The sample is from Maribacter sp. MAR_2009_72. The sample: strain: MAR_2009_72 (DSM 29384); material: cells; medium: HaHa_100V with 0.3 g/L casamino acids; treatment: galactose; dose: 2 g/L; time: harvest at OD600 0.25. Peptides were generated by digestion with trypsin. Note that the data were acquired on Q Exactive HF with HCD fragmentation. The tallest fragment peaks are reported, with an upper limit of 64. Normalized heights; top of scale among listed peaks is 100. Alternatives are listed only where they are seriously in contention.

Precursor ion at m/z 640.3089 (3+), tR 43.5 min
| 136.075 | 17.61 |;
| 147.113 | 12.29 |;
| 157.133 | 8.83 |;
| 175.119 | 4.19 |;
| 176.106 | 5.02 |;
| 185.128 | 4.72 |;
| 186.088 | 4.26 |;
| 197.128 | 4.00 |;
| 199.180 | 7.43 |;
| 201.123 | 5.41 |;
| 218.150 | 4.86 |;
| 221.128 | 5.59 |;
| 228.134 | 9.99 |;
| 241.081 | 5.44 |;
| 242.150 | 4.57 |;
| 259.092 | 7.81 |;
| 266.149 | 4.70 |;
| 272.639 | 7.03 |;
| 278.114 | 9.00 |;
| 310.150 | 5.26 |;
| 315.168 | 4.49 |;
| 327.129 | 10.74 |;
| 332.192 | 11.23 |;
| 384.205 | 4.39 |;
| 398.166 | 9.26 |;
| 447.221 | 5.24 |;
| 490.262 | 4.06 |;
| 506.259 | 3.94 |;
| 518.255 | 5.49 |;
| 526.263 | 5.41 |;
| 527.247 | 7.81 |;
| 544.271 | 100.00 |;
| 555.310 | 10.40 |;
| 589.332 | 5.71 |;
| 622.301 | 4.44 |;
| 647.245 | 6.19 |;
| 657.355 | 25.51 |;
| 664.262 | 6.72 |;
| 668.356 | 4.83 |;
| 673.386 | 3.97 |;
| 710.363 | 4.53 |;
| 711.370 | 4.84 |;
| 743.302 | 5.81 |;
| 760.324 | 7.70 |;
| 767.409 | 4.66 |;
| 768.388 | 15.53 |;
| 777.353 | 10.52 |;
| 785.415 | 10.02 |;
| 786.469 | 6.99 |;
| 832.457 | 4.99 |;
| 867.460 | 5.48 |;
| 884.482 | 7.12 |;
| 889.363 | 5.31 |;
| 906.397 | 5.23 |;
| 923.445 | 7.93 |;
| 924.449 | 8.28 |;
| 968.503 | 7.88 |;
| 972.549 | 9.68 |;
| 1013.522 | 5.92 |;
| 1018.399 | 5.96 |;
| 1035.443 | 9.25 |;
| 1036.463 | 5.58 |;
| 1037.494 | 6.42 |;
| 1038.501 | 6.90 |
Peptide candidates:
* YNANSNIEEVQIPDNAK (confident, 99%)
Modifications: none
Monoisotopic mass: 1917.9068 Da
Error: -1.0 ppm
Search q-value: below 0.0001
Measured neutral mass: 1917.905 Da
Marked peaks:
- 544.271: y5
- 657.355: y6
- 136.075: imm(Y)
- 768.388: y7-17
- 147.113: y1
- 332.192: y3
- 327.129: int(PDN)
- 777.353: b7
- 785.415: y7
- 228.134: int(NI)
- 398.166: int(PDNA)
- 1035.443: b9
- 278.114: b2
- 527.247: y5-17
- 259.092: int(EE)
- 760.324: b7-17
- 884.482: y8
- 272.639: y5^2+
- 664.262: b6
- 647.245: b6-17
- 1013.522: y9
- 867.460: y8-17
- 241.081: int(EE-18)
- 526.263: y5-18
- 201.123: y2-17
- 889.363: b8-17
- 447.221: y4
- 906.397: b8
- 218.150: y2
- 767.409: y7-18
- 242.150: int(QI)
- 315.168: y3-17
- 384.205: y7-18^2+
- 186.088: int(NA)